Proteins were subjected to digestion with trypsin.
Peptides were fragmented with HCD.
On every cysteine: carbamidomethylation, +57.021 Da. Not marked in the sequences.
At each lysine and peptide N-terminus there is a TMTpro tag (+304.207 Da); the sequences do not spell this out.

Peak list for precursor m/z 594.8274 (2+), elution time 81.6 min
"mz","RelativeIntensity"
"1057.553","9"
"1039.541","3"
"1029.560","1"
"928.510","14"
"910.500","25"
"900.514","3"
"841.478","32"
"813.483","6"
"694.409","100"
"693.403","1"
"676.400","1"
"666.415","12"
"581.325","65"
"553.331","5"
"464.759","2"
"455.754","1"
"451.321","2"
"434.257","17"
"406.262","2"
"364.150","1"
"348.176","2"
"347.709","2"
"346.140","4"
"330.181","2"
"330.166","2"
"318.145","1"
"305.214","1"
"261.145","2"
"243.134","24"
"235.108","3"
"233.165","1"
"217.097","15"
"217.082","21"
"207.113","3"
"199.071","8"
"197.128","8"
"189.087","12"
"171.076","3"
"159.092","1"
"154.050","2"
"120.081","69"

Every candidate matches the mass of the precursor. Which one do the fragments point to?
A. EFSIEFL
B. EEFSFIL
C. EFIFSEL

Answer: C
Compare the matched b and y ions: 4 for A, 2 for B and 8 for C.

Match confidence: 99%
Matched peaks: 120.081 -> immonium F; 189.087 -> int. SE-CO; 199.071 -> int. SE-H2O; 207.113 -> int. FS-CO; 217.082 -> int. SE; 217.097 -> int. FS-H2O; 235.108 -> int. FS; 243.134 -> y(2)-H2O; 261.145 -> y(2); 305.214 -> whole tag; 330.166 -> y(3)-H2O; 346.140 -> int. FSE-H2O; 348.176 -> y(3); 364.150 -> int. FSE; 406.262 -> a(1); 434.257 -> b(1); 553.331 -> a(2); 581.325 -> b(2); 666.415 -> a(3); 676.400 -> b(3)-H2O; 694.409 -> b(3); 813.483 -> a(4); 841.478 -> b(4); 900.514 -> a(5); 910.500 -> b(5)-H2O; 928.510 -> b(5); 1029.560 -> a(6); 1039.541 -> b(6)-H2O; 1057.553 -> b(6)